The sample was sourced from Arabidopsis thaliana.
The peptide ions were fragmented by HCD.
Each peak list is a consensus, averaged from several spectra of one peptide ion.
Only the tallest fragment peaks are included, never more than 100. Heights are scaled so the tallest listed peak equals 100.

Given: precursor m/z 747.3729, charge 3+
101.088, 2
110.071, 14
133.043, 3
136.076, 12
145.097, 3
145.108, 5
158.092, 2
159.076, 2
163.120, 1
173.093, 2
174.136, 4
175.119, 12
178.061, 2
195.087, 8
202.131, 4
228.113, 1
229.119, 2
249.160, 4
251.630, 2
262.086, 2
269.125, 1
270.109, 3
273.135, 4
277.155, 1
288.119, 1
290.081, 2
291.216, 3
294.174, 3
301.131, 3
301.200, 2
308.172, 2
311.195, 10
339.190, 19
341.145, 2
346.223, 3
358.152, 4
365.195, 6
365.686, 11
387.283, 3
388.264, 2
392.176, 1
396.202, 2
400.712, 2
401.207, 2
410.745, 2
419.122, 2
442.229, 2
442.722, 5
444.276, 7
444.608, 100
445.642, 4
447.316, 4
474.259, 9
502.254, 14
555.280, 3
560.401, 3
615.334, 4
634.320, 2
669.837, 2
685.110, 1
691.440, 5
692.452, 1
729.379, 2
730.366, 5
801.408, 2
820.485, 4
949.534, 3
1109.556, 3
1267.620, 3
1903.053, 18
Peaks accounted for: [(175.119, "y1+ +R"), (447.316, "y2+ +K[iTRAQ4plex]"), (560.401, "y3+ +I"), (691.440, "y4+ +M"), (346.223, "y4++"), (820.485, "y5+ +E"), (410.745, "y5++"), (949.534, "y6+ +E"), (1109.556, "y7+ +C[Carbamidomethyl]"), (555.280, "y7++"), (1267.620, "y9+ +GT"), (634.320, "y9++"), (669.837, "y10++ +A"), (202.131, "b1+ +[iTRAQ4plex]-G"), (339.190, "b2+ +H"), (502.254, "b3+ +Y"), (251.630, "b3++"), (615.334, "b4+ +L"), (308.172, "b4++"), (730.366, "b5+ +N[Deamidated]"), (365.686, "b5++"), (801.408, "b6+ +A"), (401.207, "b6++"), (158.092, "y1-NH3+"), (442.722, "b7-H2O++"), (174.136, "a1+"), (311.195, "a2+"), (474.259, "a3+"), (145.097, "int(AT-CO)"), (159.076, "int(GT)"), (173.093, "int(AT)"), (229.119, "int(LN[Deamidated])"), (249.160, "int(YL-CO)"), (262.086, "int(TC[Carbamidomethyl])"), (270.109, "int(N[Deamidated]AT-H2O)"), (273.135, "int(HY-CO)"), (277.155, "int(YL)"), (288.119, "int(N[Deamidated]AT)"), (290.081, "int(C[Carbamidomethyl]E)"), (301.131, "int(HY)"), (392.176, "int(YLN[Deamidated])"), (419.122, "int(C[Carbamidomethyl]EE)"), (110.071, "imm. H"), (133.043, "imm. C(cam)"), (136.076, "imm. Y"), (145.108, "cleaved tag"), (692.452, "y4+ M+1")]
Peptide matches:
  [iTRAQ4plex]-GHYLN[Deamidated]ATAGTC[Carbamidomethyl]EEMIK[iTRAQ4plex]R | 0.99
Theoretical neutral mass: 2239.0969 Da
Matched intensity: 54%
Bonds covered: 15 of 16
Residues the ladder does not order: G9-T10